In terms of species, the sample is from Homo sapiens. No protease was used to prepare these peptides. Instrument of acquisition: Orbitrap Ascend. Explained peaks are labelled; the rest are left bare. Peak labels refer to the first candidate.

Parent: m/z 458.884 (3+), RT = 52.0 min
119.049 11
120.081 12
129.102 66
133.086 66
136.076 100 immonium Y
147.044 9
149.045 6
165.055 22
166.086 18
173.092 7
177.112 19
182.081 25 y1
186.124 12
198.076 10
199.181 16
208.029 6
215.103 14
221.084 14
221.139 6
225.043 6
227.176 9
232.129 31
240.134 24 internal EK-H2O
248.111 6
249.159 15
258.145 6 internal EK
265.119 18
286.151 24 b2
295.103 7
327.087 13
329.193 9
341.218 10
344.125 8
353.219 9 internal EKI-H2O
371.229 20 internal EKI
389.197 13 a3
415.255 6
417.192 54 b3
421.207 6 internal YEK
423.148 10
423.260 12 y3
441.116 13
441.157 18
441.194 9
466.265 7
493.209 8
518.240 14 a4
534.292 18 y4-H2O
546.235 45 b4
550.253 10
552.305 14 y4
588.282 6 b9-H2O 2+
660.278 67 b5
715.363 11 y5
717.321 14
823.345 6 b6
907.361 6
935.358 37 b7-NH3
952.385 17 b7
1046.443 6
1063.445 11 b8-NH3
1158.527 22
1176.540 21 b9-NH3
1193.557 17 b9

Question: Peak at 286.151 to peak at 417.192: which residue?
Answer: The step is 131.041; methionine (M) has residue mass 131.040 and matches it.

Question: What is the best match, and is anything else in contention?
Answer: REMENYEKIY
Probability: 99%

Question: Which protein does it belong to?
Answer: THO complex subunit 7 (THOC7, Q6I9Y2), residues 76 to 85.

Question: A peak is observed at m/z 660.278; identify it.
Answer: Ion: b5. m/z: 660.278. Corresponds to the first 5 residues (REMEN), charge 1+.

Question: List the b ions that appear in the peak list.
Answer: b2, b3, b4, b5, b6, b7 and b9.

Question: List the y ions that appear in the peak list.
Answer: y1, y3, y4 and y5.